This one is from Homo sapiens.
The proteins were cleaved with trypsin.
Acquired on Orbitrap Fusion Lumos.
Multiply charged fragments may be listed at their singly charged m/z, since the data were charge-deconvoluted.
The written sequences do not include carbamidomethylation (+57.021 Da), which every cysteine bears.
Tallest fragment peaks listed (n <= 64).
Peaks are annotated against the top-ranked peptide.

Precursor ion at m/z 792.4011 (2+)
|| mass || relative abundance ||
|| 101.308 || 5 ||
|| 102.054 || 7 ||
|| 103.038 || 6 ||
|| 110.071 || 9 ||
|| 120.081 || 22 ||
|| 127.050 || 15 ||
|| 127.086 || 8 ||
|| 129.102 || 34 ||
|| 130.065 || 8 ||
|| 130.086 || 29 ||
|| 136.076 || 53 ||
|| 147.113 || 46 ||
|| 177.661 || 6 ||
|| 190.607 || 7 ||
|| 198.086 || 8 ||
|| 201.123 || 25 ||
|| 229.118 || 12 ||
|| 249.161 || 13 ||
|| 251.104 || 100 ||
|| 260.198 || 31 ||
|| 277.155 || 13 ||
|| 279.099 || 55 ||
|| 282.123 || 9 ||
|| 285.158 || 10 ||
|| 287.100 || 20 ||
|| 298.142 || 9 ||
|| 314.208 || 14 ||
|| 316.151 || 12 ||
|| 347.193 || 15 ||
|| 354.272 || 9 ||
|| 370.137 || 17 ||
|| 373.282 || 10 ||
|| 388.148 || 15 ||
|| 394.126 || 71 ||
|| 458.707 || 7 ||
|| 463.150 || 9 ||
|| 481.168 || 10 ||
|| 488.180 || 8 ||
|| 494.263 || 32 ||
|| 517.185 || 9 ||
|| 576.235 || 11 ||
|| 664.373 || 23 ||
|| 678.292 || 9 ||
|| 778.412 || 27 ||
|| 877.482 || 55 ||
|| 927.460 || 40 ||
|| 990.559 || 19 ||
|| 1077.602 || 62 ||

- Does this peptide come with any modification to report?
  No, nothing to report.

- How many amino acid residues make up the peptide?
  A total of 14 residues.

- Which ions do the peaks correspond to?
  y1 = 147.113, y3 = 347.193, y4 = 494.263, y6 = 664.373, y7 = 778.412, y8 = 877.482, y9 = 990.559, y10 = 1077.602, b2 = 279.099, b3 = 394.126, y1-H2O = 129.102, y1-NH3 = 130.086, b5-H2O = 576.235, a2 = 251.104, int(LS) = 201.123, int(DL) = 229.118, int(NGL) = 285.158, int(DLS-H2O) = 298.142, int(LSI) = 314.208, int(DLS) = 316.151, immonium E = 102.054, immonium F = 120.081, immonium Y = 136.076

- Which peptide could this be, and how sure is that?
  DYDLSIVNGLFAEK
Match probability: 0.99